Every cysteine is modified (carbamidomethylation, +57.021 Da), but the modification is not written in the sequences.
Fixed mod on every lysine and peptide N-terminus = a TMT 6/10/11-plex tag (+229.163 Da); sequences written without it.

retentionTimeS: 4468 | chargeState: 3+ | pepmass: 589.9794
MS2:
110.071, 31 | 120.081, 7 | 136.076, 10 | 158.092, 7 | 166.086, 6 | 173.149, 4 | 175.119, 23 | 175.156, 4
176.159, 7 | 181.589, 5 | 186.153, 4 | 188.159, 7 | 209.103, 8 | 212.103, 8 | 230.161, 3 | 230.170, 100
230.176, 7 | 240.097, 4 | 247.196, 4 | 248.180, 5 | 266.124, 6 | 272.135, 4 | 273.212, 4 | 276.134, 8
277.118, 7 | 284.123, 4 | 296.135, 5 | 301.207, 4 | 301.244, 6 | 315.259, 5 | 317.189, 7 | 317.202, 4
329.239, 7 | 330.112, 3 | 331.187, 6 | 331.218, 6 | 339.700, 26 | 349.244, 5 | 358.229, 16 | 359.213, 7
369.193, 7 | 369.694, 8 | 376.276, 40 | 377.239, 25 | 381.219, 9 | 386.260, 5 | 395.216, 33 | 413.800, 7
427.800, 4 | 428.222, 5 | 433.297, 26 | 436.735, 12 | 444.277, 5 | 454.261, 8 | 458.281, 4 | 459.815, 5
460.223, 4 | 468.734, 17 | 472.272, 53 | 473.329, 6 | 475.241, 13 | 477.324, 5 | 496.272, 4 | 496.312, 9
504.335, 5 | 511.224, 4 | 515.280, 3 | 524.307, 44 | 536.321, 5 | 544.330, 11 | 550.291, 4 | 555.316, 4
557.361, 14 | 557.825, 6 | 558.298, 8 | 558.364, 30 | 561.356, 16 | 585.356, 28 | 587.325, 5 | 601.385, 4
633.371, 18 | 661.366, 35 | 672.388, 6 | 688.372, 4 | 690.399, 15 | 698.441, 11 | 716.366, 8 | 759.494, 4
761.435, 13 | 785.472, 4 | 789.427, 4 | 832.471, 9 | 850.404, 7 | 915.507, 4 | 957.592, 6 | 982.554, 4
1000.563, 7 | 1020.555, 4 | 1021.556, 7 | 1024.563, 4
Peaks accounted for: 110.071 immonium H; 120.081 immonium F; 230.170 tag ion; 331.187 b3++; 349.244 a1; 376.276 y1; 377.239 b1; 381.219 y5++; 395.216 b4++; 433.297 y2; 460.223 b5-NH3++; 468.734 b5++; 496.312 a2; 524.307 b2; 544.330 y3-NH3; 561.356 y3; 633.371 a3; 661.366 b3; 672.388 y4-H2O; 690.399 y4; 761.435 y5; 789.427 b4; 832.471 y6; 915.507 y7-CH4SO
Ranking:
  FFHQM(ox)AAEQGK | 99%
Modified residues: oxidation on M5; Formula: C74[13C]8H124N18[15N]2O21S; Calculated monoisotopic mass: 1766.9180 Da; Precursor error: -0.9 ppm; Share of listed intensity explained: 45%; Backbone bonds with an ion: 10 of 10; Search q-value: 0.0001; Neutral mass: 1766.916 Da; Order not fixed by the main ion series: none

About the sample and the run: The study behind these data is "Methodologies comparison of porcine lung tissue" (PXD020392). The specimen is from Sus scrofa domesticus. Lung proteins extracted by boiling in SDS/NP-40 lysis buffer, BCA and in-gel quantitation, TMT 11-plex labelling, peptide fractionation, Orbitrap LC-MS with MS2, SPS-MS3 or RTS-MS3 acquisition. Conditions of this sample: material: lung tissue; tmt mix: control and hydrogen sulfide inhalation lung samples; fraction: fraction 4. Enzyme used for proteolysis: trypsin. Note that the data were acquired on Orbitrap Fusion Lumos with HCD fragmentation.